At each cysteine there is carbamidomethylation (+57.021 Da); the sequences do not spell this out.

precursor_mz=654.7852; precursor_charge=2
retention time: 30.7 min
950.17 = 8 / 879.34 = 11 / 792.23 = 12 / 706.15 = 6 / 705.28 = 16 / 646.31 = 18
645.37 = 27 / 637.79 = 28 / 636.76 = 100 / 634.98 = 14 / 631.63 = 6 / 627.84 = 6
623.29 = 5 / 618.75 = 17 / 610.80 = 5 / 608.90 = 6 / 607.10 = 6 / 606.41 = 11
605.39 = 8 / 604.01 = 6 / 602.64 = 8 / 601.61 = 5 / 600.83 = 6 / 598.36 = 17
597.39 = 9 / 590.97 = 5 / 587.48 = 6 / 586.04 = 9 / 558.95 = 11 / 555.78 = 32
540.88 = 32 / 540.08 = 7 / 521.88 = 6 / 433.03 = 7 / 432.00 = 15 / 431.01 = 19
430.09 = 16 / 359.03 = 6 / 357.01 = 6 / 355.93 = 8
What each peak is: b3 at 359.03, b4 at 430.09, y10++ at 555.78, b6-H2O at 586.04, b6 at 604.01, y11++ at 605.39, y6 at 705.28, y6 isotope at 706.15, y7 at 792.23, y8 at 879.34, y9 at 950.17
First choice: VVCASSPDGCTR (0.99)
Molecular formula: C50H85N17O20S2
Precursor error: -3.0 ppm
Intensity explained: 24%
Measured neutral mass: 1307.556 Da
Residues whose order the peaks leave open: P7-R12

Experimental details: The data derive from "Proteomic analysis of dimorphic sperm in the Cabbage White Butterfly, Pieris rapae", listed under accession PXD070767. The sample was taken from Pieris rapae rapae. Digestion was done with trypsin. Acquisition details: instrument Orbitrap Fusion Lumos, fragmentation CID. Fragment tolerance: 0.5 m/z.